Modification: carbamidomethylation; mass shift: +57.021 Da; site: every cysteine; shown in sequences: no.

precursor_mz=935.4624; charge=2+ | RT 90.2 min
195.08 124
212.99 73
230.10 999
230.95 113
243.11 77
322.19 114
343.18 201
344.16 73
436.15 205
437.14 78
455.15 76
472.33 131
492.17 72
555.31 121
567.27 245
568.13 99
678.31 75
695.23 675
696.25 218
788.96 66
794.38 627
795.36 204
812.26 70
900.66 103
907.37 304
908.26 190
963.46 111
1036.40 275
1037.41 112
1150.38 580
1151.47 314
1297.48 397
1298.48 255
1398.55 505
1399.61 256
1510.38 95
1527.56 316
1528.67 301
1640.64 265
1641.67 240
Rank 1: TQLETFNEIVQMNRF [confident, 99%]
Modifications: none | Elemental formula: C82H128N22O26S | Mass error: +0.6 ppm | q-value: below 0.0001 | Protein: 2-hydroxyglutaryl-CoA dehydratase D-component (hgdB, D6GTN6) | Position in protein: 368-382 | Protein's organism: Filifactor alocis
Marked peaks:
- 212.99: b2-NH3
- 230.10: b2
- 322.19: y2
- 343.18: b3
- 436.15: y3
- 437.14: y3 isotope
- 455.15: b4-NH3
- 472.33: b4
- 555.31: b5-H2O
- 567.27: y4
- 568.13: y4 isotope
- 678.31: y5-NH3
- 695.23: y5
- 696.25: y5 isotope
- 794.38: y6
- 795.36: y6 isotope
- 907.37: y7
- 908.26: y7 isotope
- 963.46: b8
- 1036.40: y8
- 1037.41: y8 isotope
- 1150.38: y9
- 1151.47: y9 isotope
- 1297.48: y10
- 1298.48: y10 isotope
- 1398.55: y11
- 1399.61: y11 isotope
- 1527.56: y12
- 1528.67: y12 isotope
- 1640.64: y13
- 1641.67: y13 isotope

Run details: This sample is of Filifactor alocis origin. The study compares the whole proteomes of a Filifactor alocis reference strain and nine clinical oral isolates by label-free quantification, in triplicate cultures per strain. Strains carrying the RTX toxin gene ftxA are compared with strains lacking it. Conditions of this sample: material: cells; medium: fastidious anaerobe agar; time: 3 days; extract: tryptic digest (PreOmics iST). The digestion used trypsin. Fragment spectra were generated by HCD and measured on Orbitrap Fusion. Expect fragment mass errors of up to 0.5 m/z.